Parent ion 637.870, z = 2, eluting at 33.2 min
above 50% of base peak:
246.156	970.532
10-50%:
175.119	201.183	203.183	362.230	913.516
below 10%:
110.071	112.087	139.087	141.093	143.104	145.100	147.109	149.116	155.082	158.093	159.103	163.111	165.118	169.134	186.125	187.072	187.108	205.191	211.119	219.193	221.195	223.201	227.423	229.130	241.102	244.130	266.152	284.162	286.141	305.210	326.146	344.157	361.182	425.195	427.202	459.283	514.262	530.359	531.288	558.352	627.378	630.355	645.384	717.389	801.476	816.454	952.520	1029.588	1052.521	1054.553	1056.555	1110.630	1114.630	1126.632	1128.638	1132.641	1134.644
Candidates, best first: {"(itraq8)-GPVSVGIDAR": "99%"}
PTMs: an iTRAQ 8-plex tag on the N-terminus; Calculated monoisotopic mass: 1273.7297 Da; Intensity explained: 58%; Measured neutral mass: 1273.725 Da; Order taken from the database: none
Marked peaks:
| m/z | ion |
|---|---|
| 175.119 | y1 |
| 246.156 | y2 |
| 361.182 | y3 |
| 531.288 | y5 |
| 266.152 | y5^2 |
| 630.355 | y6 |
| 717.389 | y7 |
| 816.454 | y8 |
| 913.516 | y9 |
| 362.230 | b1 |
| 459.283 | b2 |
| 558.352 | b3 |
| 645.384 | b4 |
| 801.476 | b6 |
| 1029.588 | b8 |
| 158.093 | y1-NH3 |
| 229.130 | y2-NH3 |
| 344.157 | y3-NH3 |
| 514.262 | y5-NH3 |
| 627.378 | b4-H2O |
| 530.359 | a3 |
| 187.072 | int. DA |
| 187.108 | int. VS |
| 244.130 | int. SVG |
| 284.162 | int. PVS |
| 286.141 | int. GID |
| 112.087 | imm(R-NH3) |
| 305.210 | cleaved tag |

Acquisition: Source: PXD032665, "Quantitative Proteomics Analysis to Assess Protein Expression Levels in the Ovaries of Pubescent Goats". Sample from Capra hircus. Cleaved with trypsin. The instrument in this experiment was Q Exactive HF.